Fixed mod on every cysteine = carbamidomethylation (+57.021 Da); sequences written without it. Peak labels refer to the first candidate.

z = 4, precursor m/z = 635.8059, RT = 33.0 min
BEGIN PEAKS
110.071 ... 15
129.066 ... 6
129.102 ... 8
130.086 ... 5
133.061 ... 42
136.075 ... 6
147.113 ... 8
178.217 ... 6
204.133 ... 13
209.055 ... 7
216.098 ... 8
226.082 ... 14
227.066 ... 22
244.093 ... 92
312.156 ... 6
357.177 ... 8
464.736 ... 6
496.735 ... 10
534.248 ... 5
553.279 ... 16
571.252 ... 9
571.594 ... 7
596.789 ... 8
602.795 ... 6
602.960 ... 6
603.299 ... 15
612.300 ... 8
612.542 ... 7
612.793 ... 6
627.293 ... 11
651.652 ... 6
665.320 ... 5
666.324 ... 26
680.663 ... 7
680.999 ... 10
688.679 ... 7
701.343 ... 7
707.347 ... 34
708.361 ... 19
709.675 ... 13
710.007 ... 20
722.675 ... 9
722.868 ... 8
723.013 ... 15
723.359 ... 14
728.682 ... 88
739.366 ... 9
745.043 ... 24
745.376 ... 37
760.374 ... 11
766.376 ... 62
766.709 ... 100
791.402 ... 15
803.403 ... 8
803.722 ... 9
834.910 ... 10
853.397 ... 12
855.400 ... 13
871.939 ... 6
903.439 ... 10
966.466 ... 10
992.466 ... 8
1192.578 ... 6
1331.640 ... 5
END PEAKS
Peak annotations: immonium H (110.071) | y1-H2O (129.102) | y1-NH3 (130.086) | y1 (147.113) | y2 (204.133) | a2 (216.098) | b2-H2O (226.082) | b2-NH3 (227.066) | b2 (244.093) | b3 (357.177) | y8-CH4SO 2+ (464.736) | y8 2+ (496.735) | y9 2+ (553.279) | y16 3+ (651.652) | y11 2+ (666.324) | y17 3+ (680.663) | y17 3+ iso1 (680.999) | y6 (708.361) | y18 3+ (709.675) | y18 3+ iso1 (710.007) | y12 2+ (722.868) | y12 2+ iso1 (723.359) | y19 3+ (728.682) | y20 3+ (766.376) | y20 3+ iso1 (766.709) | y13 2+ (791.402) | y14 2+ (834.910) | y7 (855.400) | y15 2+ (903.439) | y8 (992.466) | y11 (1331.640)
Peptide: DQLGSSFHSHLPELHM[Oxidation]FQTQGK
Match confidence: confident, 99%
Could also be: none in contention
Mods: oxidation on M16; Chemical formula: C111H166N32O35S; Theoretical neutral mass: 2539.1914 Da; Error: +1.2 ppm; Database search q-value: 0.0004; Precursor neutral mass: 2539.194 Da; Stretches of unproven order: D1-Q2, P12-E13, F17-Q20

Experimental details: Conditions of this sample: run type: standard; material: synthetic tryptic peptide pool. The spectra come from Orbitrap Fusion ETD, and fragmentation was by HCD. Sample: chemically synthesised peptides.